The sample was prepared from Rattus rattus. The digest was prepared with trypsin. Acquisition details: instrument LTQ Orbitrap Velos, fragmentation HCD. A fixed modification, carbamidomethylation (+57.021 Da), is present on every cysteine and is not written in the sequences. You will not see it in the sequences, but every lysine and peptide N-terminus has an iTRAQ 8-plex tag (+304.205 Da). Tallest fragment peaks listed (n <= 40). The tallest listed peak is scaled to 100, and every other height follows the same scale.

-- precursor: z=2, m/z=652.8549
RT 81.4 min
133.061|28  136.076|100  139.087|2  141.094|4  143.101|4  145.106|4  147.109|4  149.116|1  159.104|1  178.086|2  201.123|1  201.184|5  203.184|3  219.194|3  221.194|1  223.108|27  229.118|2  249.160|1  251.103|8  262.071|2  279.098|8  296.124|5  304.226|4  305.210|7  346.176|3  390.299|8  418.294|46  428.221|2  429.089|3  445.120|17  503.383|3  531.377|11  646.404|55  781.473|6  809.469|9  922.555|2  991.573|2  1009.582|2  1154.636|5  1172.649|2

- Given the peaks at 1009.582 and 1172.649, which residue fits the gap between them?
  A gap of 163.067 fits tyrosine (Y), residue mass 163.063.

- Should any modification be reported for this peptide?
  No reportable modification.

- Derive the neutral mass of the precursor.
  1303.695 Da, obtained as 2 × (m/z − 1.00728).

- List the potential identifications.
  LIDYLSYN 99%

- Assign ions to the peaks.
  133.061 is y1, 296.124 is y2, 418.294 is b1, 531.377 is b2, 646.404 is b3, 809.469 is b4, 922.555 is b5, 1009.582 is b6, 1172.649 is b7, 279.098 is y2-NH3, 991.573 is b6-H2O, 1154.636 is b7-H2O, 390.299 is a1, 503.383 is a2, 781.473 is a4, 201.123 is int. LS, 223.108 is int. SY-CO, 229.118 is int. ID, 251.103 is int. SY, 136.076 is immonium Y, 305.210 is whole tag